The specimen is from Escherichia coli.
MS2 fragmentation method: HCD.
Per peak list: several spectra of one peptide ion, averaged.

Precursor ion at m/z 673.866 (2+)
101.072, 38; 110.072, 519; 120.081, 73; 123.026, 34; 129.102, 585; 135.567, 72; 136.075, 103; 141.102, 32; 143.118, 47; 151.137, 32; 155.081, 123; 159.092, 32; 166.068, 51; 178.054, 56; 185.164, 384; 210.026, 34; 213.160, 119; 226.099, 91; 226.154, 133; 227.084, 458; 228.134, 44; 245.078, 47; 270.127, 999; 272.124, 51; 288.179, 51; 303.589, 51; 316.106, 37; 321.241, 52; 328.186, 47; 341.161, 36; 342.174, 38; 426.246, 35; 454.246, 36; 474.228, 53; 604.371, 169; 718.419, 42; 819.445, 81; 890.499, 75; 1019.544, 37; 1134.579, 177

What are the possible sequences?
#1 IVDEATNPWGIK[Label:2H(4)] [confident]

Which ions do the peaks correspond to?
185.164 is a2+ | 1134.579 is y10+ | 604.371 is y5+ | 213.160 is b2+ | 890.499 is y8+ | 321.241 is y3+ | 328.186 is b3+ | 718.419 is y6+ | 1019.544 is y9+ | 341.161 is internal PWG | 454.246 is internal PWGI | 159.092 is immonium W | 151.137 is y1+

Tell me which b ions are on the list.
b2 and b3.

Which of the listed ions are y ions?
y1, y3, y5, y6, y8, y9 and y10.